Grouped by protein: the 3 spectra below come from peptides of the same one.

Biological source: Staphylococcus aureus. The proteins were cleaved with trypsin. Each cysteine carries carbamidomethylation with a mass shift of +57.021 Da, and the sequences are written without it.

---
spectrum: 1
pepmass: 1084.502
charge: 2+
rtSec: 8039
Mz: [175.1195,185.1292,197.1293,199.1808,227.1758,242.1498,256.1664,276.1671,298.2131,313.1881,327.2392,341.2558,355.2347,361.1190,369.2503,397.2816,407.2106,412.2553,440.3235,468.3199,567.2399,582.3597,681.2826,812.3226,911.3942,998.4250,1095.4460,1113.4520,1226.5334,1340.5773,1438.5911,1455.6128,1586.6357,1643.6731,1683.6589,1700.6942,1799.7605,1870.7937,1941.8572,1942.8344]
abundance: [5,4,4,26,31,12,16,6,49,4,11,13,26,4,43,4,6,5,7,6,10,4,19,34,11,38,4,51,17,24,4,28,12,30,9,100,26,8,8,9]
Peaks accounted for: 175.1195 is y1+, 276.1671 is y2+, 407.2106 is y3+, 567.2399 is y4+, 681.2826 is y5+, 812.3226 is y6+, 911.3942 is y7+, 998.4250 is y8+, 1113.4520 is y9+, 1226.5334 is y10+, 1340.5773 is y11+, 1455.6128 is y12+, 1586.6357 is y13+, 1643.6731 is y14+, 1700.6942 is y15+, 1799.7605 is y16+, 1870.7937 is y17+, 227.1758 is b2+, 298.2131 is b3+, 369.2503 is b4+, 468.3199 is b5+, 582.3597 is b7+, 1095.4460 is y9-H2O+, 1438.5911 is y12-NH3+, 1683.6589 is y15-NH3+, 199.1808 is a2+, 341.2558 is a4+, 440.3235 is a5+, 185.1292 is internal IA, 242.1498 is internal AAV, 256.1664 is internal IAA, 355.2347 is internal IAAV, 361.1190 is internal MDN
ID: IIAAVGGMDNIDSVMNCMTR, confident

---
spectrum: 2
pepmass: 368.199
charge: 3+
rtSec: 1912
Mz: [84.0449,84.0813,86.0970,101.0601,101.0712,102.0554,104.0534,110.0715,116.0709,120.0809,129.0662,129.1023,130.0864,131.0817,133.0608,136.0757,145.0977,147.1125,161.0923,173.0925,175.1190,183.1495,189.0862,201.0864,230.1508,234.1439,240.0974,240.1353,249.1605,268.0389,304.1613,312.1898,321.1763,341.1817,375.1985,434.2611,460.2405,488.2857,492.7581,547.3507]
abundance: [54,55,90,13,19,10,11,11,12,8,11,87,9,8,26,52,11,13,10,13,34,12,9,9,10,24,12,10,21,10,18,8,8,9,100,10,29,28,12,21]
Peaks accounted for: 175.1190 is y1+, 304.1613 is y2+, 375.1985 is y3+, 488.2857 is y4+, 230.1508 is b2+, 492.7581 is y8-NH3++, 341.1817 is b3-H2O+, 84.0449 is imm E-H2O, 84.0813 is imm K-NH3, 86.0970 is imm L/I, 101.0712 is imm Q, 102.0554 is imm E
ID: TKEQQLAER, confident

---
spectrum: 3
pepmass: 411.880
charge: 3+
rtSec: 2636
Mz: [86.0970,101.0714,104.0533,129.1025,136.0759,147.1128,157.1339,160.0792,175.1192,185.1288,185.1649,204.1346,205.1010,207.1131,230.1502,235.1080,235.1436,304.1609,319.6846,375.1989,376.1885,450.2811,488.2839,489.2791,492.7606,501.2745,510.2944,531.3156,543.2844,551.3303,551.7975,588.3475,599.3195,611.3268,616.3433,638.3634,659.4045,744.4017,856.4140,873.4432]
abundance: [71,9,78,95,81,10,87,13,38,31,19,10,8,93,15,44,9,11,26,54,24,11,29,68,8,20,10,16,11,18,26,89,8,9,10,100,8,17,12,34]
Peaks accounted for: 175.1192 is y1+, 304.1609 is y2+, 375.1989 is y3+, 488.2839 is y4+, 616.3433 is y5+, 744.4017 is y6+, 873.4432 is y7+, 501.2745 is y8++, 551.7975 is y9++, 599.3195 is y5-NH3+, 856.4140 is y7-NH3+, 492.7606 is y8-NH3++, 543.2844 is y9-NH3++, 205.1010 is a2+, 86.0970 is imm L/I, 101.0714 is imm Q, 104.0533 is imm M
ID: MTKEQQLAER, confident

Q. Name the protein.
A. PTS system MurNAc-GlcNAc-specific EIIBC component (SAV0192, Q99X29).

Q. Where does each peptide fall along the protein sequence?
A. MTKEQQLAER (1-10), TKEQQLAER (2-10), IIAAVGGMDNIDSVMNCMTR (11-30).

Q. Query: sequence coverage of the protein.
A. 30 out of 484 residues (6%).